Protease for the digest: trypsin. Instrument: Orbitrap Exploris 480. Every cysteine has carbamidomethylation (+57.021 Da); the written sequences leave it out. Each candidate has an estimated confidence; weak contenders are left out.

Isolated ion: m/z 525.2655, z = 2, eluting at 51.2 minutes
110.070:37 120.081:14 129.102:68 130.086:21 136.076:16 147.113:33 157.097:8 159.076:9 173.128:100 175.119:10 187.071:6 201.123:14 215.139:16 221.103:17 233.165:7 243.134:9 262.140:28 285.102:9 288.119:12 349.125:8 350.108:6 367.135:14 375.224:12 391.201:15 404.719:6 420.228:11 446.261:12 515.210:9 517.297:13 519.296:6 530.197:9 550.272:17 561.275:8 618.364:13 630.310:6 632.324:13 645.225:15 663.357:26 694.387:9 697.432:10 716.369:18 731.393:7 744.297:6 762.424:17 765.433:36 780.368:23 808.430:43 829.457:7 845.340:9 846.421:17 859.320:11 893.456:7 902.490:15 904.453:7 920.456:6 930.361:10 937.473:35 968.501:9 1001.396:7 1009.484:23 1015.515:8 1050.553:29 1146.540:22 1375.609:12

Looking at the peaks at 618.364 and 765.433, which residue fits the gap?
It works out to 147.069, which fits phenylalanine (F) (residue mass 147.068).

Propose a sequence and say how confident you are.
M(ox)HFVVCLK
Confidence: 99%
Other possibilities: none in contention

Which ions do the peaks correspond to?
y1 at 147.113, y3 at 420.228, y4 at 519.296, y5 at 618.364, y6 at 765.433, y7 at 902.490, b2 at 285.102, b5 at 630.310, y1-H2O at 129.102, y1-NH3 at 130.086, b2-CH4SO at 221.103, immonium H at 110.070, immonium F at 120.081
Probable second peptide in the scan: SLDNHYDVDAALDK (3+, m/z 525.91): b2 at 201.123, y2 at 262.140, y3 at 375.224, y4 at 446.261, y5 at 517.297, y6 at 632.324, y7 at 731.393, b7 at 845.340, y8 at 846.421, y9 at 1009.484, y10 at 1146.540, y12 at 1375.609